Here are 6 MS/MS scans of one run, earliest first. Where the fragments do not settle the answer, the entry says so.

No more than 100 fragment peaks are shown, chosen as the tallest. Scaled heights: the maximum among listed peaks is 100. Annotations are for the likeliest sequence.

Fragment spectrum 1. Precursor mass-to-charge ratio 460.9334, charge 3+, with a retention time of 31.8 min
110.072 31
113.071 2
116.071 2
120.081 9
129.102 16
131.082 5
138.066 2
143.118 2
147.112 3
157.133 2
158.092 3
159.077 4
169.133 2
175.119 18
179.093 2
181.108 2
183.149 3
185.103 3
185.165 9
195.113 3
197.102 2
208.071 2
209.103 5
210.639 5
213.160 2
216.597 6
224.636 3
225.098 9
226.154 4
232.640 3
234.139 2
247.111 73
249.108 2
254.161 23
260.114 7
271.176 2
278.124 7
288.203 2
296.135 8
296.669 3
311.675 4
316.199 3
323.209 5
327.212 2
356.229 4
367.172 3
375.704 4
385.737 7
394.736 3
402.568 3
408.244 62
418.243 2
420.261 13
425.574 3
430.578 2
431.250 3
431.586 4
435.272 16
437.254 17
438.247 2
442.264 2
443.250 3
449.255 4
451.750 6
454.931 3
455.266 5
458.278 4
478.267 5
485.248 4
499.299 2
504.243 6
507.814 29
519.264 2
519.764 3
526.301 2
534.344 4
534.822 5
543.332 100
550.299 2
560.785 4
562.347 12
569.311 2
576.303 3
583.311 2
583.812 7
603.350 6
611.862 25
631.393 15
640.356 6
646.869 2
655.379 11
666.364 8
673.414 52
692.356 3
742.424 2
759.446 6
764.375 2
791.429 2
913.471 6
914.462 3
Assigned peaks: y(1)+ +R at 175.119, y(2)+ +L at 288.203, y(3)+ +F at 435.272, y(4)+ +V at 534.344, y(5)+ +P at 631.393, y(5)++ at 316.199, y(6)+ +Q at 759.446, y(7)++ +R at 458.278, y(8)++ +V at 507.814, y(9)++ +A at 543.332, y(10)++ +H at 611.862, y(10)+++ at 408.244, y(11)++ +S at 655.379, y(11)+++ at 437.254, b(2)+ +AS at 159.077, b(3)+ +H at 296.135, b(4)+ +A at 367.172, b(6)++ +VR at 311.675, b(7)++ +Q at 375.704, y(1)-NH3+ at 158.092, y(2)-NH3+ at 271.176, y(3)-NH3+ at 418.243, y(6)-NH3+ at 742.424, y(8)-NH3++ at 499.299, y(9)-NH3++ at 534.822, y(10)-NH3++ at 603.350, y(11)-NH3++ at 646.869, b(3)-H2O+ at 278.124, a(2)+ at 131.082, parent-H2O+++ at 454.931, internal HA-CO at 181.108, internal SH-CO at 197.102, internal HA at 209.103, internal SH at 225.098, internal AVR at 327.212, imm H at 110.072, imm F at 120.081
Possible peptides:
1. ASHAVRQPVFLR | almost certain, 99%
Modifications: none | Calculated mass: 1379.7786 Da

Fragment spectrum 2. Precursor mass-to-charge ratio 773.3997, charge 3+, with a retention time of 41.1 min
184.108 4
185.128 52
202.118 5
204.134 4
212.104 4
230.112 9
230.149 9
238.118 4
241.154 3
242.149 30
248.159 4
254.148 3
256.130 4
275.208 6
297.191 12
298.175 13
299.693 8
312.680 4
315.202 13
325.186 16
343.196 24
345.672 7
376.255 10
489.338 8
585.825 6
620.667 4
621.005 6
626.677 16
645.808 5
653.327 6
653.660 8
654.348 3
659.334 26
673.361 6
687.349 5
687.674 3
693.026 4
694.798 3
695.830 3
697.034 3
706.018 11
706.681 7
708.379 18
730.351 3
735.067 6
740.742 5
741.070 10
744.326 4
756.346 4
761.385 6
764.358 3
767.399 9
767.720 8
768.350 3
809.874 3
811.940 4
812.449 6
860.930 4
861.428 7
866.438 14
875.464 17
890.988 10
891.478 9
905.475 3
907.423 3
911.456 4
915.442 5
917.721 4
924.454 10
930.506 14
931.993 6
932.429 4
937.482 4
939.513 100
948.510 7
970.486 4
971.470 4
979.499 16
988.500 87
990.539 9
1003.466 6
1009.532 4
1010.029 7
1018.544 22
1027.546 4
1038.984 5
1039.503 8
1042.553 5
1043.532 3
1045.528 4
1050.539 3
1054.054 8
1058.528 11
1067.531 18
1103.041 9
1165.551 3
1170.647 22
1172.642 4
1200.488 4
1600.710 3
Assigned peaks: y(2)+ +KK at 275.208, y(3)+ +T at 376.255, y(4)+ +L at 489.338, y(10)+ at 1170.647, y(10)++ at 585.825, y(15)++ at 860.930, y(16)++ +T at 911.456, y(18)++ +PG at 988.500, y(20)++ +GT at 1067.531, y(21)++ +A at 1103.041, b(2)+ +IA at 185.128, b(3)+ +G at 242.149, b(4)+ +T at 343.196, b(18)++ at 915.442, y(15)-H3PO4++ at 811.940, y(17)-H3PO4++ at 890.988, y(18)-H3PO4++ at 939.513, y(18)-H2O++ at 979.499, y(20)-H3PO4++ at 1018.544, y(20)-H2O++ at 1058.528, y(21)-H3PO4++ at 1054.054, b(4)-H2O+ at 325.186, b(18)-H3PO4++ at 866.438, a(4)+ at 315.202, parent-H3PO4+++ at 740.742, parent-H2O+++ at 767.399, parent-NH3+++ at 767.720, internal AGT-H2O at 212.104, internal AGT at 230.112, internal TK at 230.149, internal GTP-H2O at 238.118, internal GTP at 256.130, parent-H3PO4+++ isotope at 741.070, y(15)-H3PO4++ isotope at 812.449, y(15)++ isotope at 861.428
Possible peptides:
1. IAGTPGTGGRLS(ph)PENNQVLTKK | highly likely, 95%
Modifications: phosphorylation on S12 | Calculated mass: 2317.1791 Da

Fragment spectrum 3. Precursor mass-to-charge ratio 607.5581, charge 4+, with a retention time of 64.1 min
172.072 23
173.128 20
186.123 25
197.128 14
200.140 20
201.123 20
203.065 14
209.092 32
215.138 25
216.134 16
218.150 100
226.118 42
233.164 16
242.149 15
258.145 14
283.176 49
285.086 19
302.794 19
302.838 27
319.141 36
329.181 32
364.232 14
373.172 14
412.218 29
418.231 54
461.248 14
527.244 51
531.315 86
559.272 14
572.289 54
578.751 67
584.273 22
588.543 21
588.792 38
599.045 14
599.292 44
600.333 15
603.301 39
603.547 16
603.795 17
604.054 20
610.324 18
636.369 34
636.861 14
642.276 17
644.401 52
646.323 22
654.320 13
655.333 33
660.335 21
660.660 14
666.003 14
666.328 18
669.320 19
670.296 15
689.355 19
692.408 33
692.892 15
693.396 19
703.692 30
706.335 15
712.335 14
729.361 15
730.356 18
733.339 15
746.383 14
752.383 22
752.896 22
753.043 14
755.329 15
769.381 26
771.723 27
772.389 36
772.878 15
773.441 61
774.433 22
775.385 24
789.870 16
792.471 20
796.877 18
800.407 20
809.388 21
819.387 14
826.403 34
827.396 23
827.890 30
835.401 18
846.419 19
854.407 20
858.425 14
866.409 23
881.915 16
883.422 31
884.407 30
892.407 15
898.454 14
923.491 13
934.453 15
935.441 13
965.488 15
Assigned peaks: y(2)+ +AK at 218.150, y(4)+ +AE at 418.231, y(5)+ +L at 531.315, y(6)+ +I at 644.401, y(7)+ +E at 773.441, y(12)++ at 636.369, y(18)+++ at 666.003, y(19)+++ +I at 703.692, y(21)+++ +GF at 771.723, b(2)+ +NG at 172.072, b(3)+ +F at 319.141, b(10)++ at 578.751, b(15)++ at 827.890, b(16)++ +E at 892.407, y(2)-H2O+ at 200.140, y(2)-NH3+ at 201.123, y(3)-H2O+ at 329.181, b(14)-NH3++ at 755.329, b(15)-NH3++ at 819.387, parent-NH3++++ at 603.301, parent-NH3++++ isotope at 603.547, parent-NH3++++ 2nd isotope at 603.795
Possible peptides:
1. NGFIQSLKDDPSVSKEILAEAK with a calcium ion in place of two protons (+37.947 Da) (unlocalised) | highly likely, 90%

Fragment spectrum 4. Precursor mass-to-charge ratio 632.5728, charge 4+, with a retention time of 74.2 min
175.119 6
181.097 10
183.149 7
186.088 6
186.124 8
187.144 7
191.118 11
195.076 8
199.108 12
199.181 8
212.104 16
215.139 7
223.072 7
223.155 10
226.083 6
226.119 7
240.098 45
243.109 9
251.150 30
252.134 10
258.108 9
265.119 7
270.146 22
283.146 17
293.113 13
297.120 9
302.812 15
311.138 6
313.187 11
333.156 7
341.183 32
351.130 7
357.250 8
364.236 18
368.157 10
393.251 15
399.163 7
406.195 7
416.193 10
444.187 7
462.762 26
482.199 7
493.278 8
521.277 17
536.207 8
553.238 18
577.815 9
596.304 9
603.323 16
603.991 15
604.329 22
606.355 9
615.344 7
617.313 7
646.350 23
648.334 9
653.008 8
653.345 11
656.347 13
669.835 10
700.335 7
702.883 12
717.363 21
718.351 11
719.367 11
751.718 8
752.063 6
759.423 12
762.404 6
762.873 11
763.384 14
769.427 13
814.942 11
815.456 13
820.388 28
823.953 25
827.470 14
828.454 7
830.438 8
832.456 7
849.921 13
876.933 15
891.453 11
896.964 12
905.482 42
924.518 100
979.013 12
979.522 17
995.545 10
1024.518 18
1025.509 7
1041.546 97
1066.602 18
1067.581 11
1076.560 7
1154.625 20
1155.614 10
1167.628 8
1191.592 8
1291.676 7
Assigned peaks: y(1)+ +R at 175.119, y(5)+ at 717.363, y(6)+ +L at 830.438, y(8)+ +PN at 1041.546, y(8)++ at 521.277, y(9)+ +L at 1154.625, y(9)++ at 577.815, y(10)+ +H at 1291.676, y(10)++ at 646.350, y(11)++ +L at 702.883, y(12)++ +I at 759.423, y(13)++ +E at 823.953, y(14)++ +Y at 905.482, y(14)+++ at 603.991, y(15)++ +F at 979.013, y(15)+++ at 653.008, b(2)+ +EQ at 258.108, b(16)+++ at 656.347, y(5)-NH3+ at 700.335, y(8)-NH3+ at 1024.518, y(13)-H2O++ at 814.942, b(2)-H2O+ at 240.098, b(3)-H2O+ at 368.157, b(4)-H2O+ at 482.199, b(5)-H2O+ at 553.238, b(15)-H2O++ at 896.964, internal NAF at 333.156, internal ILH at 364.236, internal YEI at 406.195, internal EILH at 493.278, y(14)+++ isotope at 604.329, y(15)+++ isotope at 653.345, y(15)++ isotope at 979.522
Possible peptides:
1. EQQNAFYEILHLPNLREEQR | more likely than not, 75%

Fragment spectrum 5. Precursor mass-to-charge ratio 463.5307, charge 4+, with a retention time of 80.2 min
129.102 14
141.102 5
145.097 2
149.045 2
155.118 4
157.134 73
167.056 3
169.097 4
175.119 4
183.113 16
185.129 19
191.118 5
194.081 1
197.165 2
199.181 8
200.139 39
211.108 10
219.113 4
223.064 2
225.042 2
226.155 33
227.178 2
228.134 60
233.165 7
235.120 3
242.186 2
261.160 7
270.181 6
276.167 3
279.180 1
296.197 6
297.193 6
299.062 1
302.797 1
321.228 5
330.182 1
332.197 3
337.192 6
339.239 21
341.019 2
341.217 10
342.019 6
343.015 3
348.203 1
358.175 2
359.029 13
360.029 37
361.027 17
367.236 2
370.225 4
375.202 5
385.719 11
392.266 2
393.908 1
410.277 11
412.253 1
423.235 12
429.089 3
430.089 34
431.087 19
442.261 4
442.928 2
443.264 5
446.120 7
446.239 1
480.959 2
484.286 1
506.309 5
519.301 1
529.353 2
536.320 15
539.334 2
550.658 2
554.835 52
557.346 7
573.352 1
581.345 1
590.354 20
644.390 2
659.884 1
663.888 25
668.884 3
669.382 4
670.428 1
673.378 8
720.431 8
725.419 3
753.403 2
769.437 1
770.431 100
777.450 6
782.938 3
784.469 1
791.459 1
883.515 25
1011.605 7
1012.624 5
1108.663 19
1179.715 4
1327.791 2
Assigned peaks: y(1)+ +R at 175.119, y(2)+ +T at 276.167, y(3)+ +F at 423.235, y(4)+ +L at 536.320, y(5)+ +H at 673.378, y(5)++ at 337.192, y(6)+ +P at 770.431, y(6)++ at 385.719, y(7)+ +L at 883.515, y(7)++ at 442.261, y(8)+ +K at 1011.605, y(8)++ at 506.309, y(9)+ +P at 1108.663, y(9)++ at 554.835, y(9)+++ at 370.225, y(10)++ +A at 590.354, y(10)+++ at 393.908, y(11)++ +F at 663.888, y(11)+++ at 442.928, y(12)++ +I at 720.431, y(13)++ +N at 777.450, b(2)+ +AL at 185.129, b(4)+ +LN at 412.253, y(6)-NH3+ at 753.403, a(2)+ at 157.134, internal AP-CO at 141.102, internal AP at 169.097, internal FA-CO at 191.118, internal LL-CO at 199.181, internal LN-CO at 200.139, internal FA at 219.113, internal PK at 226.155, internal LL at 227.178, internal LN at 228.134, internal IF-CO at 233.165, internal PH at 235.120, internal KL at 242.186, internal IF at 261.160, internal APK at 297.193, internal IFA at 332.197, internal PKL at 339.239, internal LLN at 341.217, internal LPH at 348.203, internal NIF at 375.202, internal APKL at 410.277, internal NIFA at 446.239, internal PKLPH at 573.352
Possible peptides:
1. ALLNIFAPKLPHLFTR | almost certain, 99%
Modifications: none | Calculated mass: 1850.0931 Da

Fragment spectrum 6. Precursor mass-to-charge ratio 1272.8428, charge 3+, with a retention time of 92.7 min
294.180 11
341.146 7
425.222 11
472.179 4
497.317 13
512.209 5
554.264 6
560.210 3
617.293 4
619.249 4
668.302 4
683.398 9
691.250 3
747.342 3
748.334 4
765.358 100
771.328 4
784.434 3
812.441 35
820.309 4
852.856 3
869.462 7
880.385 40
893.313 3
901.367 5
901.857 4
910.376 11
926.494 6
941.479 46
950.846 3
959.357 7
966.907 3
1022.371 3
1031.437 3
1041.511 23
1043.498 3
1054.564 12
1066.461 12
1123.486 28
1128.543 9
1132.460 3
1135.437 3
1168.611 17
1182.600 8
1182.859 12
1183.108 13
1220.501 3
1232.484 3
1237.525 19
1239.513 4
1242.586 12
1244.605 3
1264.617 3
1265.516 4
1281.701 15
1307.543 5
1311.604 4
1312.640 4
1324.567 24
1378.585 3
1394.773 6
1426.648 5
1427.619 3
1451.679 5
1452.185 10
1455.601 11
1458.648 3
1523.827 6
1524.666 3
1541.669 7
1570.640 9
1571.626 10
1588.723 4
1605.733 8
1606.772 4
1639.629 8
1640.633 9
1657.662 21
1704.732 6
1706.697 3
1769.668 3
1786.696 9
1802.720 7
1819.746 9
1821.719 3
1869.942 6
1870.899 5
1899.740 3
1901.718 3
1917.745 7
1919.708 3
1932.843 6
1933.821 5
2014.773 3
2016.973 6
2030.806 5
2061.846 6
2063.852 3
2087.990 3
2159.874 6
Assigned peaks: y(2)+ +FK at 294.180, y(3)+ +M at 425.222, y(4)+ +E at 554.264, y(5)+ +N at 668.302, y(6)+ +P at 765.358, y(7)+ +D at 880.385, y(8)+ +W at 1066.461, y(9)+ +G at 1123.486, y(10)+ +N at 1237.525, y(11)+ +S at 1324.567, y(12)+ +M at 1455.601, y(13)+ +D at 1570.640, y(14)+ +S at 1657.662, y(15)+ +E at 1786.696, b(4)+ at 497.317, b(5)+ +W at 683.398, b(6)+ +E at 812.441, b(7)+ +G at 869.462, b(8)+ +G at 926.494, b(9)+ +D at 1041.511, b(10)+ +S at 1128.543, b(11)+ +N at 1242.586, b(14)+ +S(ph)DD at 1639.629, b(14)++ at 820.309, b(15)+ +Y at 1802.720, b(15)++ at 901.857, b(16)+ +D at 1917.745, b(16)++ at 959.357, b(17)+ +L at 2030.806, b(18)+ +E at 2159.874, y(6)-H2O+ at 747.342, y(6)-NH3+ at 748.334, y(10)-NH3+ at 1220.501, y(11)-NH3+ at 1307.543, y(14)-NH3+ at 1640.633, y(15)-NH3+ at 1769.668, b(12)-H3PO4+ at 1311.604, b(13)-H3PO4+ at 1426.648, b(14)-H3PO4+ at 1541.669, b(14)-H3PO4++ at 771.328, b(15)-H3PO4+ at 1704.732, b(15)-H3PO4++ at 852.856, b(16)-H3PO4+ at 1819.746, b(16)-H2O+ at 1899.740, b(16)-H3PO4++ at 910.376, b(16)-NH3++ at 950.846, b(17)-H3PO4+ at 1932.843, b(17)-H3PO4++ at 966.907, b(18)-H3PO4+ at 2061.846, b(18)-H3PO4++ at 1031.437, b(20)-H3PO4++ at 1132.460, internal PNE at 341.146, internal PNEMF at 619.249
Possible peptides:
1. VLQRWEGGDSNS(ph)DDYDLESDMSNGWDPNEMFK | almost certain, 98%
Modifications: phosphorylation on S12 | Calculated mass: 3815.5029 Da

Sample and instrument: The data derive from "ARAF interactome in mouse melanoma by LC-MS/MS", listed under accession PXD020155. Sample organism: Mus musculus. Recorded for this sample: strain: NRAS-mutated mouse melanoma cells; material: cultured melanoma cells; medium: HAM F-12 with 10% fetal bovine serum; extract: anti-ARAF immunoprecipitation, on-bead tryptic digest. Digested with trypsin. Spectra were recorded on Q Exactive HF-X using HCD fragmentation.